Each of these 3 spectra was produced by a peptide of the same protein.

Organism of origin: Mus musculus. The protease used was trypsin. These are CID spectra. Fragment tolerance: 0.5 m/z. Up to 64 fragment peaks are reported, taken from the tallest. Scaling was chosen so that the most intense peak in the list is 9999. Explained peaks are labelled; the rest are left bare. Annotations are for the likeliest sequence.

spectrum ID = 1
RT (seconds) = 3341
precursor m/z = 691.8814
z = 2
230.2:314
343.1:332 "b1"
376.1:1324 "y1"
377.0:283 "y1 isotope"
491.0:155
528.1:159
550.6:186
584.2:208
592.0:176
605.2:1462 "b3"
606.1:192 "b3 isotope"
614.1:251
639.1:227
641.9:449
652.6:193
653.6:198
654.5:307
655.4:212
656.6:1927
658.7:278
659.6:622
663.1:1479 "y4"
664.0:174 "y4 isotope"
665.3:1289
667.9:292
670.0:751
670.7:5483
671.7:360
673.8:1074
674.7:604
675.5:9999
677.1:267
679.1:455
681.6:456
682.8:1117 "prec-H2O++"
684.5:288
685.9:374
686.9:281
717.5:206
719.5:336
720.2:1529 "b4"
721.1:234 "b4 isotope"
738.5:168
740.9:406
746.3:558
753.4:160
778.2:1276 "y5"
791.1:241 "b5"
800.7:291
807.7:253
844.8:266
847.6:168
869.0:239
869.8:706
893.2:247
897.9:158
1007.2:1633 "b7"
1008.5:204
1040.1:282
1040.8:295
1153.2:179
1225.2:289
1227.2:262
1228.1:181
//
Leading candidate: [TMT6plex]-LFDDATDK[TMT6plex], confident

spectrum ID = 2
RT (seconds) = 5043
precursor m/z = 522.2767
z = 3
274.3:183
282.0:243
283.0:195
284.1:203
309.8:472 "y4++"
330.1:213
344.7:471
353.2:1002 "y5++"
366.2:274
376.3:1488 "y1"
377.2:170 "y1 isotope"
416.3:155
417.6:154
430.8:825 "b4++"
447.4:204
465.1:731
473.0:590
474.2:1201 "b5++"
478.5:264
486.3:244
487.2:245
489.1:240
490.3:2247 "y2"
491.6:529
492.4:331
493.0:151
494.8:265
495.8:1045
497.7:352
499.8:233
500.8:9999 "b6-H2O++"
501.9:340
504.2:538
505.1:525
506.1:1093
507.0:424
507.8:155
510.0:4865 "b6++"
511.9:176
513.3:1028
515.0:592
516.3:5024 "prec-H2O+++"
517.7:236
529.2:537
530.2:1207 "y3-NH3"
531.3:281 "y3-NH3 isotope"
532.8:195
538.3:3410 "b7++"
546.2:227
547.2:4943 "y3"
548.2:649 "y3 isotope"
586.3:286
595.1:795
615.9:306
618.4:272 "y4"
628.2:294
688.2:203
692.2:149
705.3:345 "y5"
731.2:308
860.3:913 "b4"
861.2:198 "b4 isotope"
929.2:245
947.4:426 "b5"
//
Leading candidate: [TMT6plex]-EWWESAGNK[TMT6plex], confident

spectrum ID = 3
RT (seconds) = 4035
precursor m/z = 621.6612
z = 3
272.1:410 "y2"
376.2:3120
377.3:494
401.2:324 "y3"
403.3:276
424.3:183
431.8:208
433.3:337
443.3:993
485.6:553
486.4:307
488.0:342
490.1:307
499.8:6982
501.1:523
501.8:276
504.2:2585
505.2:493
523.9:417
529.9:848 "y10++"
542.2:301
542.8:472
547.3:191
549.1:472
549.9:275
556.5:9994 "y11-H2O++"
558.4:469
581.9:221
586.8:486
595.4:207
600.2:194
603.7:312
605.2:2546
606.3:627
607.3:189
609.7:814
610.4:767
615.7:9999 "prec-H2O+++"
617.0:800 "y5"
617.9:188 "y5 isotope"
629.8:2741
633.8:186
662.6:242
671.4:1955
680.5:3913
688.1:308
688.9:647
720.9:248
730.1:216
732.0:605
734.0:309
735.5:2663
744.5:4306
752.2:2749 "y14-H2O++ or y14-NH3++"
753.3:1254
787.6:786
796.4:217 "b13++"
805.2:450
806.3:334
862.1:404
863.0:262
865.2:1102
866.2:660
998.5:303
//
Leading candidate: [TMT6plex]-LYDLAGPSSIESEPR, confident

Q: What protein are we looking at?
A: Brefeldin A-inhibited guanine nucleotide-exchange protein 3 (Arfgef3, Q3UGY8).